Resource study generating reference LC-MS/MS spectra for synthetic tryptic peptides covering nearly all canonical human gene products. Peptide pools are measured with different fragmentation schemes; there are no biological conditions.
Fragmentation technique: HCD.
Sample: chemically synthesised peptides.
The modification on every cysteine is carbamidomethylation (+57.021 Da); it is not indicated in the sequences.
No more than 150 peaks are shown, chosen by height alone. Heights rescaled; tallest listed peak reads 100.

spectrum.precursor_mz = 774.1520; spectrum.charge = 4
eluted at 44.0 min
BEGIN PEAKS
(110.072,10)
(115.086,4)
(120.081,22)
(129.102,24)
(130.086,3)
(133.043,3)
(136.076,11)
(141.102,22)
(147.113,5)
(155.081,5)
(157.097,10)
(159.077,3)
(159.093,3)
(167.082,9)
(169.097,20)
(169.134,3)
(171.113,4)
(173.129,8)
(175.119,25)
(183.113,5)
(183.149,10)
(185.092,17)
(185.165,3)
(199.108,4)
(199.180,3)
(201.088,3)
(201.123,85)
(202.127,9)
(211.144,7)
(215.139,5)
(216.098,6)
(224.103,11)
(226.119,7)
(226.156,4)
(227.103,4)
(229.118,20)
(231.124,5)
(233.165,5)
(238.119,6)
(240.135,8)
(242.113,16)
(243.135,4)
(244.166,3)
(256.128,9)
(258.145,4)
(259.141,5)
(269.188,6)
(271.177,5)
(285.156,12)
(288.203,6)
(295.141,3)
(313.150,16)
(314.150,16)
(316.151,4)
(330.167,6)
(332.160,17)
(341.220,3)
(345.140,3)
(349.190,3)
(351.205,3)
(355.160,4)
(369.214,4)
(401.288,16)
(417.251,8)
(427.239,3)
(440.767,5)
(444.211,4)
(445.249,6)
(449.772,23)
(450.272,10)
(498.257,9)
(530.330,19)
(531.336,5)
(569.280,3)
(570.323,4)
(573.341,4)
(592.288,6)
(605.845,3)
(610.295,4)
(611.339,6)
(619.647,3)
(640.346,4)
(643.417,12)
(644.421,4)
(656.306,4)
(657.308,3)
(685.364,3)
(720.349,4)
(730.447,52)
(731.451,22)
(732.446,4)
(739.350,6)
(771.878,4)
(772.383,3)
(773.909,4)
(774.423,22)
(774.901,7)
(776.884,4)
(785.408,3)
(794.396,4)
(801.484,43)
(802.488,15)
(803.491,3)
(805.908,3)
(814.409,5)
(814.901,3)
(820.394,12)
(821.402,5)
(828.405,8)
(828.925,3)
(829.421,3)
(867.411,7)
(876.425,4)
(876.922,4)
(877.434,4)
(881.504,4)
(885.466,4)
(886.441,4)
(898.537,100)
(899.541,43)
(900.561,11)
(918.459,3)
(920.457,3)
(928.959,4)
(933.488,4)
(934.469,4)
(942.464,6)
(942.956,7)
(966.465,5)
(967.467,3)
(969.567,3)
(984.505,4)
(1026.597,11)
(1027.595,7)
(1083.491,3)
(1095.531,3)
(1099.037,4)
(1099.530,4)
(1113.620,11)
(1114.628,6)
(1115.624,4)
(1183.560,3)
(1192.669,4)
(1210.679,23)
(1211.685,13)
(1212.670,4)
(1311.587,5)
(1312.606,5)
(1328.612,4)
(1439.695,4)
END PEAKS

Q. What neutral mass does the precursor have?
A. Applying (m/z − 1.00728) × 4 yields 3092.579 Da.

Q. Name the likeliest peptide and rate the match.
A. DLSGAEKHQESEKPSFLPSGAPASLEILR, secure

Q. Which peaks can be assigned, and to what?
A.
- 898.537: y8
- 201.123: a2
- 730.447: y6
- 801.484: y7
- 899.541: y8 isotope
- 175.119: y1
- 1210.679: y12
- 449.772: y8++
- 141.102: AP-CO internal
- 731.451: y6 isotope
- 120.081: imm F
- 169.097: AP internal
- 229.118: b2
- 530.330: y4
- 332.160: PSF internal
- 185.092: PS internal
- 242.113: PSG internal
- 313.150: PSGA internal
- 401.288: y3
- 314.150: PSF-H2O internal
- 802.488: y7 isotope
- 1211.685: y12 isotope
- 820.394: b8-H2O
- 643.417: y5
- 1113.620: y11
- 224.103: PSG-H2O internal
- 1026.597: y10
- 450.272: y8++ isotope
- 110.072: imm H
- 157.097: PS-CO internal
- 183.149: LP-CO internal
- 256.128: PAS internal
- 167.082: PS-H2O internal
- 498.257: PASLE internal
- 202.127: a2 isotope
- 240.135: APA internal
- 1027.595: y10 isotope
- 211.144: LP internal
- 226.119: GAP internal
- 288.203: y2
- 445.249: PSFL internal
- 1114.628: y11 isotope
- 238.119: PAS-H2O internal
- 942.464: b17++
- 216.098: SGA internal
- 611.339: PASLEI internal
- 330.167: SLE internal
- 1311.587: b12
- 531.336: y4 isotope
- 271.177: y2-NH3
- 440.767: y8-H2O++
- 215.139: LE-CO internal
- 821.402: b8-H2O isotope
- 966.465: b9
- 226.156: KP internal
- 243.135: LE internal
- 644.421: y5 isotope
- 881.504: y8-NH3
- 316.151: b3
- 1439.695: b13
- 1192.669: y12-H2O
- 258.145: EK internal
- 369.214: PASL internal
- 355.160: b4-H2O
- 1115.624: y11 2nd isotope
- 720.349: b13++
- 444.211: b5
- 159.077: AS internal
- 345.140: QES internal
- 803.491: y7 2nd isotope
- 605.845: y12++
- 967.467: b9 isotope
- 201.088: AE internal
- 969.567: y9

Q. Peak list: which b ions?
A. b2, b3, b5, b9, b12, b13 and b17.

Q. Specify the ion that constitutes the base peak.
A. For m/z 898.537, the assignment is y8: the last 8 residues (PASLEILR), charge 1+.

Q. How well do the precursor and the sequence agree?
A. The m/z calculates to 774.1517, so the error is +0.3 ppm.